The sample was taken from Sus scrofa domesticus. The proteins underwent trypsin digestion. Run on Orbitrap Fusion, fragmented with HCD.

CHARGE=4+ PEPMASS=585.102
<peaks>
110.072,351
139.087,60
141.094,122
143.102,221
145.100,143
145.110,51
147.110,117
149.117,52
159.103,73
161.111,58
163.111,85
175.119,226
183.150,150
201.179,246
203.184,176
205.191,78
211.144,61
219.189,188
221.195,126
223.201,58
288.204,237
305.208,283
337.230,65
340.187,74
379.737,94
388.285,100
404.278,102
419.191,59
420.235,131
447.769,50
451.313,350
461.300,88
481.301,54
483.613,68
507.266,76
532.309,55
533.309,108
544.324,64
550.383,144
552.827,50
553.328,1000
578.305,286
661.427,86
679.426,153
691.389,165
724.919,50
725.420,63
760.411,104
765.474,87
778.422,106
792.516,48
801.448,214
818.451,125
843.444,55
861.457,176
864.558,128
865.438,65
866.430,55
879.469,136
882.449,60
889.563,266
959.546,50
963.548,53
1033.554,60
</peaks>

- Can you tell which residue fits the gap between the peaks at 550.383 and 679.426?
  The interval measures 129.043 and matches glutamate (E), residue mass 129.043.

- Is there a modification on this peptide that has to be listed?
  Yes. Reportable: an iTRAQ 8-plex tag on the N-terminus, an iTRAQ 8-plex tag on K8 and an iTRAQ 8-plex tag on K13.

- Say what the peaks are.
  110.07 is H immonium, 340.19 is int. PIE, 420.24 is b1, 451.31 is y1, 483.61 is b8(3+), 507.27 is b2, 550.38 is y2, 578.31 is b3, 661.43 is y6(2+), 679.43 is y3, 691.39 is b4, 724.92 is b8(2+), 725.42 is b8(2+) isotope, 760.41 is b5-H2O, 778.42 is b5, 792.52 is y4, 861.46 is b6-H2O, 879.47 is b6, 889.56 is y5

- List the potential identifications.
  [iTRAQ8plex]-DSALSTHK[iTRAQ8plex]PIEVK[iTRAQ8plex]
Match confidence: 99%

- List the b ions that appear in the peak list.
  b1, b2, b3, b4, b5, b6 and b8.